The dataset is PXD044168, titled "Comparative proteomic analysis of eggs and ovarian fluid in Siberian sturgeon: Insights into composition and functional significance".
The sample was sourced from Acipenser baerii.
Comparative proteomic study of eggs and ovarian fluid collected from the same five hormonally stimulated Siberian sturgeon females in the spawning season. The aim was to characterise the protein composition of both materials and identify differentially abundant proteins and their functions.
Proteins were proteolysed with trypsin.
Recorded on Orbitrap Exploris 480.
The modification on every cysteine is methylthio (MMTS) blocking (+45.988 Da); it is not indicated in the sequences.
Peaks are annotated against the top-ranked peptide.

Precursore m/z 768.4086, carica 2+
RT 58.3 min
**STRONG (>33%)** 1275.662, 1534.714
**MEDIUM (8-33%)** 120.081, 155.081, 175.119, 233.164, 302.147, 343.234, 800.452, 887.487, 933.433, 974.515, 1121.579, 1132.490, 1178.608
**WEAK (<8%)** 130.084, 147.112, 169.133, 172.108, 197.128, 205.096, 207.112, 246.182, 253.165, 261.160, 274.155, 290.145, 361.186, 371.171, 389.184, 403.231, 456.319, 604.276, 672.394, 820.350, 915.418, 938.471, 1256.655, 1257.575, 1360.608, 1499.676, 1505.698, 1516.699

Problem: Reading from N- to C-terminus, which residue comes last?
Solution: Lysine (K)

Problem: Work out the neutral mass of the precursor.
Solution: The neutral mass is 1534.803 Da, from (m/z − 1.00728) × 2.

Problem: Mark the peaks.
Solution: {"y1": 147.112, "y2": 246.182, "y3": 343.234, "y4": 456.319, "y6": 672.394, "y8": 800.452, "y9": 887.487, "y10": 974.515, "y11": 1121.579, "y12": 1178.608, "y13": 1275.662, "b2": 261.160, "a2": 233.164, "internal PG": 155.081, "internal PV-28": 169.133, "internal PV": 197.128, "internal GF": 205.096, "internal PGFS": 389.184, "immonium F": 120.081}

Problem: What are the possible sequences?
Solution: FLPGFSSGASQ[Deamidated]LPVK
Estimated confidence: confident, 98%